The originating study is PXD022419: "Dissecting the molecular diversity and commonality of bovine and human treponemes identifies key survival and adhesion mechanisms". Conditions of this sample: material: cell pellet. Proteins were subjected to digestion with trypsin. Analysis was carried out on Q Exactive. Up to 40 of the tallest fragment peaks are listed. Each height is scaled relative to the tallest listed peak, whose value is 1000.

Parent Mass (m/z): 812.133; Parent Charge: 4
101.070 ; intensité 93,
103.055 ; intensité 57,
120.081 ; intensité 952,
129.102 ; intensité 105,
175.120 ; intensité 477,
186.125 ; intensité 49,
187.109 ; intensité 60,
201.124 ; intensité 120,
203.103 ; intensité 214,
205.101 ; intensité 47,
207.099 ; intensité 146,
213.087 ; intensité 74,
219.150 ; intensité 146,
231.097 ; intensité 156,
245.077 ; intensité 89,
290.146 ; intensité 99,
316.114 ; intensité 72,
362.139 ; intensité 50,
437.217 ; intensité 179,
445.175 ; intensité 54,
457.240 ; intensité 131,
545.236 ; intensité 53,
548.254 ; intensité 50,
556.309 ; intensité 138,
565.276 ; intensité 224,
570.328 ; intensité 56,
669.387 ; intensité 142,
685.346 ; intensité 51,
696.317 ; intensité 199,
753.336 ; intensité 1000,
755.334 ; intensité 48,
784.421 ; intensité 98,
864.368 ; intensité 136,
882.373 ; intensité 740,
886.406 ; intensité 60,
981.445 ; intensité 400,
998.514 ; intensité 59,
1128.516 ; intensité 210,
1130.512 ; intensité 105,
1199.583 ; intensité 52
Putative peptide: VGKDGVIDVDEAQTMETVTEFVEGMQFDR (high)
Mods: none
Chemical formula: C138H217N35O51S2
Theoretical neutral mass: 3244.4904 Da
Explained intensity: 88%
Backbone bonds with an ion: 14 of 28
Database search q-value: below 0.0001
From protein: Chaperonin GroEL (groL, A0A0B7GQ81)
Observed mass: 3244.503 Da
Explained peaks: 101.07: immonium Q, 120.08: immonium F, 129.10: a2, 175.12: y1, 186.13: GK internal, 201.12: TV internal, 203.10: ET-CO internal, 213.09: ET-H2O internal, 231.10: ET internal, 245.08: DE internal, 290.15: y2, 316.11: DEA internal, 362.14: TME internal, 437.22: y3, 457.24: b5, 548.25: y4-NH3, 556.31: b6, 565.28: y4, 669.39: b7, 696.32: y5, 753.34: y6, 784.42: b8, 864.37: y7-H2O, 882.37: y7, 886.41: b17-NH3^2, 981.45: y8, 998.51: b10, 1128.52: y9